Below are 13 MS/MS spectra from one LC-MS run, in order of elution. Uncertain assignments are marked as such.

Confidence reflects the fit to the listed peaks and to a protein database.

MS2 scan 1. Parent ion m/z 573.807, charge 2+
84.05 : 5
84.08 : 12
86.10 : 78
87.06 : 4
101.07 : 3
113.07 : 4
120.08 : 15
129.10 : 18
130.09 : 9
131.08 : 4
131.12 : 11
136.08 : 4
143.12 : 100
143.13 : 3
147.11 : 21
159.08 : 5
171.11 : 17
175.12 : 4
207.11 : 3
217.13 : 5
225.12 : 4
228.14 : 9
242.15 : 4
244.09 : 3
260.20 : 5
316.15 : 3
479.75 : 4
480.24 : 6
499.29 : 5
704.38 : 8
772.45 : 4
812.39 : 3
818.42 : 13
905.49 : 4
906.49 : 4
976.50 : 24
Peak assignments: 84.05 imm. E-H2O | 84.08 imm. K-NH3 | 86.10 imm. L/I | 87.06 imm. N | 129.10 y1-H2O | 130.09 y1-NH3 | 131.08 GT-CO internal | 143.12 a2 | 147.11 y1 | 159.08 GT internal | 171.11 b2 | 228.14 b3 | 244.09 NE internal | 260.20 y2 | 479.75 y9-H2O++ | 480.24 y9-NH3++ | 818.42 y7 | 976.50 y9
Candidate sequences:
* GIGTNESDLIK: confident
Protein's organism: Dictyostelium discoideum | Neutral mass: 1145.599 Da

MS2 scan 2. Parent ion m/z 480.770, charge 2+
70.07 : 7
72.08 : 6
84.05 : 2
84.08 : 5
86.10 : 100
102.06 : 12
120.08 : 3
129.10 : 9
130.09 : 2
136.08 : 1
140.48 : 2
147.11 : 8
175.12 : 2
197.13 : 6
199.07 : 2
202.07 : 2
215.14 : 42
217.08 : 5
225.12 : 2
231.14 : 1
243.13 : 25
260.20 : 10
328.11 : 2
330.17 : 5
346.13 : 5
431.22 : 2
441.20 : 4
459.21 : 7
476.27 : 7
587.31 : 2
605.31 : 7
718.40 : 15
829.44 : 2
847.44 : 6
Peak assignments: 84.05 imm. E-H2O | 84.08 imm. K-NH3 | 86.10 imm. L/I | 102.06 imm. E | 129.10 y1-H2O | 130.09 y1-NH3 | 147.11 y1 | 199.07 ES-H2O internal | 215.14 a2 | 217.08 ES internal | 225.12 b2-H2O | 243.13 b2 | 260.20 y2 | 328.11 ESE-H2O internal | 330.17 IES internal | 346.13 ESE internal | 459.21 EIES internal | 476.27 y4 | 587.31 y5-H2O | 605.31 y5 | 718.40 y6 | 829.44 y7-H2O | 847.44 y7
Candidate sequences:
* LEIESEIK: confident
Protein's organism: Dictyostelium discoideum | Neutral mass: 959.525 Da

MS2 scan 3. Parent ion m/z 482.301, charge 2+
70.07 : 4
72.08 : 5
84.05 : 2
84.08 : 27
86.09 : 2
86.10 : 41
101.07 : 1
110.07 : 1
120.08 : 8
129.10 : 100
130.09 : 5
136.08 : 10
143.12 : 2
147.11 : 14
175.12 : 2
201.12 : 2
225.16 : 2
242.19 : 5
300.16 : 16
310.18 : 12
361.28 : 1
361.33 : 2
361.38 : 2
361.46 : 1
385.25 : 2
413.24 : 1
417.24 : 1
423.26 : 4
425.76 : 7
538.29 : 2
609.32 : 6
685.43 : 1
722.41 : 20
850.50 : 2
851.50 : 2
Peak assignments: 84.08 imm. K-NH3 | 86.10 imm. L/I | 129.10 y1-H2O | 130.09 y1-NH3 | 136.08 imm. Y | 147.11 y1 | 225.16 b2-NH3 | 242.19 b2 | 300.16 LAD internal | 310.18 y2 | 413.24 LADL internal | 417.24 y7-NH3++ | 423.26 y3 | 425.76 y7++ | 538.29 y4 | 609.32 y5 | 722.41 y6 | 850.50 y7 | 851.50 y7 isotope
Candidate sequences:
* LKLADLYK: confident
Protein's organism: Dictyostelium discoideum | Neutral mass: 962.587 Da

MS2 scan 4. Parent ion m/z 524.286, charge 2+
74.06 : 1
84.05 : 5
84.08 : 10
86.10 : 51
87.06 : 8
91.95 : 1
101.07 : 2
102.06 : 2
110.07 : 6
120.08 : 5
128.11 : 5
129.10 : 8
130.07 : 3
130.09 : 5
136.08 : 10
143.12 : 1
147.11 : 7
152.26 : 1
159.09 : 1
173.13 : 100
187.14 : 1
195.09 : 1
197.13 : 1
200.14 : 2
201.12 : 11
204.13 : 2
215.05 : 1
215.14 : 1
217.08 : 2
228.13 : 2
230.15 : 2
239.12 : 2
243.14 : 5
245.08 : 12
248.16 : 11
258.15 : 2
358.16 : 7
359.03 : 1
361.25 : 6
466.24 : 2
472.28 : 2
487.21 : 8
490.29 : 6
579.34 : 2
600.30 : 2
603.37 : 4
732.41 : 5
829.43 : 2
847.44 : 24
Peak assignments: 74.06 imm. T | 84.05 imm. E-H2O | 84.08 imm. K-NH3 | 86.10 imm. L/I | 102.06 imm. E | 129.10 y1-H2O | 130.09 y1-NH3 | 147.11 y1 | 173.13 a2 | 187.14 LT-CO internal | 197.13 LT-H2O internal | 201.12 b2 | 215.14 LT internal | 217.08 DE-CO internal | 230.15 y2-H2O | 243.14 EL internal | 245.08 DE internal | 248.16 y2 | 358.16 IDE internal | 361.25 y3 | 472.28 y4-H2O | 487.21 DELE internal | 490.29 y4 | 603.37 y5 | 732.41 y6 | 829.43 y7-H2O | 847.44 y7
Candidate sequences:
* SIDELELTK: confident
Protein's organism: Dictyostelium discoideum | Neutral mass: 1046.557 Da

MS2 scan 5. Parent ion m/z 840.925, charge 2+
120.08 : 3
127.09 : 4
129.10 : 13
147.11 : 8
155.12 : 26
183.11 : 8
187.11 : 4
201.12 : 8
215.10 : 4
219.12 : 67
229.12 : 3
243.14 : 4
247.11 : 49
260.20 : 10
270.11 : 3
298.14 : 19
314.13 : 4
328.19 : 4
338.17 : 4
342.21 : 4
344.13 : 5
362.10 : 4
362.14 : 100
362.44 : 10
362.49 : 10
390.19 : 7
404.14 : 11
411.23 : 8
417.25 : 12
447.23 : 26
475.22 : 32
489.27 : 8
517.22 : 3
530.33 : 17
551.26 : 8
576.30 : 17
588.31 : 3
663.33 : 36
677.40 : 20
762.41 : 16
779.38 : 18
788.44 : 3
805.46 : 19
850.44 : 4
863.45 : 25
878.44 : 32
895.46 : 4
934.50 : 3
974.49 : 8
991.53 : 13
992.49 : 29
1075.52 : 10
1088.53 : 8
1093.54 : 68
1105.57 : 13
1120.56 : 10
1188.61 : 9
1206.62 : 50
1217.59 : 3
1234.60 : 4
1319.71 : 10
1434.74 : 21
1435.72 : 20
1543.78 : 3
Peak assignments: 129.10 y1-H2O | 147.11 y1 | 183.11 b2-CH4SO | 187.11 VS internal | 201.12 TV internal | 215.10 VD internal | 219.12 a2 | 229.12 DI internal | 247.11 b2 | 260.20 y2 | 298.14 b3-CH4SO | 328.19 VDI internal | 342.21 DIL internal | 344.13 b3-H2O | 362.14 b3 | 404.14 SSND internal | 411.23 b4-CH4SO | 447.23 a4 | 475.22 b4 | 489.27 y4 | 576.30 y5 | 588.31 b5 | 663.33 y6 | 762.41 y7 | 863.45 y8 | 974.49 y9-H2O | 992.49 y9 | 1075.52 y10-H2O | 1093.54 y10 | 1188.61 y11-H2O | 1206.62 y11 | 1319.71 y12 | 1434.74 y13
Candidate sequences:
* M[+15.9949]VDILTETVSSNDLK: confident
Protein's organism: Dictyostelium discoideum | Neutral mass: 1679.835 Da

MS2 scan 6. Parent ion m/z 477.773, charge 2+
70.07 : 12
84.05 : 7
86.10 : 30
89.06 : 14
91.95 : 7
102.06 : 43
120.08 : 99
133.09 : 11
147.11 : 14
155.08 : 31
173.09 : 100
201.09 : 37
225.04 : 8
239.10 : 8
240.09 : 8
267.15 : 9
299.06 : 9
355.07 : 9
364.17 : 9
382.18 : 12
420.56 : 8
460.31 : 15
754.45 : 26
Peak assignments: 84.05 imm. E-H2O | 86.10 imm. L/I | 102.06 imm. E | 120.08 imm. F | 147.11 y1 | 173.09 a2 | 201.09 b2 | 364.17 FFS-H2O internal | 382.18 FFS internal | 460.31 y4 | 754.45 y6
Candidate sequences:
* AEFFSLIK: fairly confident
Protein's organism: Dictyostelium discoideum | Neutral mass: 953.531 Da

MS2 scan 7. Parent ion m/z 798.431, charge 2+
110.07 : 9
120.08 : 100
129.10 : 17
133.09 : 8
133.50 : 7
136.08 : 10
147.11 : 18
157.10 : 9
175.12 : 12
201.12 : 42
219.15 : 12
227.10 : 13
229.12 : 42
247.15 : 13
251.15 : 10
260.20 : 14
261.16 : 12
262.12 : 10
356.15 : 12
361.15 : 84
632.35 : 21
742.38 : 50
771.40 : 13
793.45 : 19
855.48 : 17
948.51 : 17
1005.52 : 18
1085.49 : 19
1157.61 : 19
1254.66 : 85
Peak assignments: 136.08 imm. Y | 175.12 y1 | 201.12 a2 | 229.12 b2 | 742.38 y6 | 855.48 y7 | 1157.61 y10 | 1254.66 y11
Candidate sequences:
* DLLPSNTIIYGYAR: fairly confident
Protein's organism: Dictyostelium discoideum | Neutral mass: 1594.847 Da

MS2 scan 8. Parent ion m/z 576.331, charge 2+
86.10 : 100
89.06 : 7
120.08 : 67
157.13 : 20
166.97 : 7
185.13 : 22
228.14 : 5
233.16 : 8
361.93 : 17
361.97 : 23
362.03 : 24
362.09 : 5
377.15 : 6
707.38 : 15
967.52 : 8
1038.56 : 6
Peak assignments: 86.10 imm. L/I | 120.08 imm. F | 157.13 a2 | 185.13 b2 | 228.14 NL internal | 377.15 DFN internal | 707.38 b6 | 967.52 y8 | 1038.56 y9
Candidate sequences:
* IAFLDFNLAK: leaning
Neutral mass: 1150.647 Da

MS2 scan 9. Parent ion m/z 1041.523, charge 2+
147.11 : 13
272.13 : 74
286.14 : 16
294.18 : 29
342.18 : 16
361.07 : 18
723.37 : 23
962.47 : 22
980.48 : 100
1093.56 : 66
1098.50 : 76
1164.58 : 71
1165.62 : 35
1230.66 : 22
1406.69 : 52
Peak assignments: 147.11 y1 | 272.13 b3 | 286.14 GDL internal | 294.18 y2 | 723.37 y6 | 962.47 y8-H2O | 980.48 y8 | 1093.56 y9 | 1164.58 y10 | 1406.69 y12
Candidate sequences:
* VGDLGSFNQALEQNSDIFK: fairly confident
Protein's organism: Dictyostelium discoideum | Neutral mass: 2081.031 Da

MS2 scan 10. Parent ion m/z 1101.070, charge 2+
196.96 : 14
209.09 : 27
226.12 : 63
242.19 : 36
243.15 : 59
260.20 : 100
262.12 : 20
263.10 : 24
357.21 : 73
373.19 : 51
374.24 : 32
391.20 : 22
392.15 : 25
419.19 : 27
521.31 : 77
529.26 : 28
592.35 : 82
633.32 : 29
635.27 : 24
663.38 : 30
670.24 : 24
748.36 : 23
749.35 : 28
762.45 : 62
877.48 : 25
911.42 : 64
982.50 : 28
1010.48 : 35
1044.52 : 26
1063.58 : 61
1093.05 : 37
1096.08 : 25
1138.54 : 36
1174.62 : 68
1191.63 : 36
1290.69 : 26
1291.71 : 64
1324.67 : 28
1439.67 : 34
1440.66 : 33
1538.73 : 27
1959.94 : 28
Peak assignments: 242.19 b2 | 243.15 NK internal | 260.20 y2 | 262.12 FN internal | 263.10 DF internal | 357.21 b3 | 374.24 y3 | 391.20 KDF internal | 392.15 DFE internal | 521.31 y4 | 592.35 y5 | 633.32 b5 | 663.38 y6 | 748.36 b6 | 762.45 y7 | 877.48 y8 | 911.42 b7 | 1010.48 b8 | 1044.52 y18++ | 1063.58 y10 | 1138.54 b9 | 1174.62 y11-NH3 | 1191.63 y11 | 1290.69 y12 | 1439.67 b12 | 1538.73 b13 | 1959.94 y17
Candidate sequences:
* IKDFEDYVQSVDVAAFNKI: confident
Protein's organism: Dictyostelium discoideum | Neutral mass: 2200.125 Da

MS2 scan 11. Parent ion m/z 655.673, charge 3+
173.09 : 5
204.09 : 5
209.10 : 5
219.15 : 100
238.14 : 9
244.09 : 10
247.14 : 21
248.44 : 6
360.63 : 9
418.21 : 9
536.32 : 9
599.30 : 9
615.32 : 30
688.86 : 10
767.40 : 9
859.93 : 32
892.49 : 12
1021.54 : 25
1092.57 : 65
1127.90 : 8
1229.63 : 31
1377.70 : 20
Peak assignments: 209.10 HA internal | 219.15 a2 | 244.09 NE internal | 247.14 b2 | 536.32 y4 | 615.32 y10++ | 688.86 y11++ | 859.93 y15++ | 892.49 y7 | 1021.54 y8 | 1092.57 y9 | 1229.63 y10
Candidate sequences:
* FVADGVFHAELNELFTR: fairly confident
Protein's organism: Dictyostelium discoideum | Neutral mass: 1963.997 Da

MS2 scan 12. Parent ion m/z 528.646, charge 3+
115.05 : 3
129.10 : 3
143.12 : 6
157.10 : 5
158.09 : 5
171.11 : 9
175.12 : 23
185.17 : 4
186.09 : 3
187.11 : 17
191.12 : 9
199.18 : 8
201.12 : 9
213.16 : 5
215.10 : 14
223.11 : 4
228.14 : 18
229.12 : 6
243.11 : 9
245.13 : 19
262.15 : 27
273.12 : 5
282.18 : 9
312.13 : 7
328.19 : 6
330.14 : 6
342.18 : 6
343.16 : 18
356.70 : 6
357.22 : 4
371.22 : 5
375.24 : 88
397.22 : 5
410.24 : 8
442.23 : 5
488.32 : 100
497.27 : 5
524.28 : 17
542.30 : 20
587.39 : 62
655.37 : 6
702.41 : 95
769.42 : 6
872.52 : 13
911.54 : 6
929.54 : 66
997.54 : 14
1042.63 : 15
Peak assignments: 115.05 GG internal | 129.10 a2 | 143.12 IG-CO internal | 157.10 b2 | 158.09 y1-NH3 | 171.11 IG internal | 175.12 y1 | 185.17 VL-CO internal | 186.09 GQ internal | 187.11 DV-CO internal | 201.12 SL internal | 213.16 VL internal | 215.10 DV internal | 228.14 IGG internal | 229.12 LD internal | 243.11 GGQ internal | 245.13 y2-NH3 | 262.15 y2 | 273.12 GQS internal | 328.19 LDV internal | 330.14 GGQS internal | 342.18 b4 | 343.16 GGLD internal | 375.24 y3 | 488.32 y4 | 524.28 b6-H2O | 542.30 b6 | 587.39 y5 | 655.37 b7 | 702.41 y6 | 769.42 b9 | 872.52 y8 | 911.54 y9-H2O | 929.54 y9 | 997.54 b11 | 1042.63 y10
Candidate sequences:
* VGGQSLIGGLDVLISR: confident
Protein's organism: Dictyostelium discoideum | Neutral mass: 1582.916 Da

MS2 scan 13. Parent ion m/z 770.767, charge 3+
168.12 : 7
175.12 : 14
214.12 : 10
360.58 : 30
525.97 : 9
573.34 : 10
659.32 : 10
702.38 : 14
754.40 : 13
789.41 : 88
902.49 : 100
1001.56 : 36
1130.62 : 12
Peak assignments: 175.12 y1 | 214.12 b2 | 573.34 y5 | 702.38 y6 | 754.40 b7 | 789.41 y7 | 902.49 y8 | 1001.56 y9
Candidate sequences:
* VNLQDIAVISGAQVISEELGVR: fairly confident
Protein's organism: Dictyostelium discoideum | Neutral mass: 2309.279 Da

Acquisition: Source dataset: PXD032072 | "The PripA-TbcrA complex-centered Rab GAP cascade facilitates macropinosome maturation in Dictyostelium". The sample was obtained from Dictyostelium discoideum. Protease for the digest: trypsin. The instrument was Q Exactive, and the fragmentation method was HCD.